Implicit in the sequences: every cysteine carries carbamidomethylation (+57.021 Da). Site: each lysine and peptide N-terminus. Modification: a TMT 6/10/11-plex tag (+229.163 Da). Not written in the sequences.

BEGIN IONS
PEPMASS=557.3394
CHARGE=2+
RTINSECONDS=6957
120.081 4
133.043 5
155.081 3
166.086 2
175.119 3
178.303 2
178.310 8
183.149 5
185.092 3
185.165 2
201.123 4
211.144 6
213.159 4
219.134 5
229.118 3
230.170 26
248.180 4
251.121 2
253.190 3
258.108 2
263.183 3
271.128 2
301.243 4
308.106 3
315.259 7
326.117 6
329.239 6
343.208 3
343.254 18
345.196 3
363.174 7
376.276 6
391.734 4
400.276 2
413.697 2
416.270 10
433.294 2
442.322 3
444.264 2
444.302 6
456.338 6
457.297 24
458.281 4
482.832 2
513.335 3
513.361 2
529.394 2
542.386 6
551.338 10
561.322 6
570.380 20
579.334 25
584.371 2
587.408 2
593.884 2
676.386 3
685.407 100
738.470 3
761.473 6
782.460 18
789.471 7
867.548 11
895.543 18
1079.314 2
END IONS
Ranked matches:
1. INIDPLVT	99%
Molecular formula: C48[13C]4H89N10[15N]O15
Monoisotopic mass: 1112.6644 Da
Precursor error: -0.2 ppm
Intensity explained: 58%
Bond coverage: 6 of 7
Protein match: Alcohol dehydrogenase 6A (class V) (Adh6a, E9Q5Z6)
Protein's organism: Mus musculus
Precursor neutral mass: 1112.664 Da
Ion assignments:
mz,ion
219.13,y2
343.25,b1
457.30,b2
570.38,b3
685.41,b4
782.46,b5
895.54,b6
201.12,y2-H2O
315.26,a1
542.39,a3
867.55,a6
183.15,int PL-CO
185.17,int LV-CO
211.14,int PL
213.16,int LV
229.12,int ID
230.17,cleaved tag

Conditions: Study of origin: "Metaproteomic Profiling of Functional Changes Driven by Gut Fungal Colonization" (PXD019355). The sample originates from Mus musculus. Sample details: material: jejunal tissue. Proteins were subjected to digestion with trypsin. Which instrument and fragmentation? Orbitrap Fusion Lumos and HCD.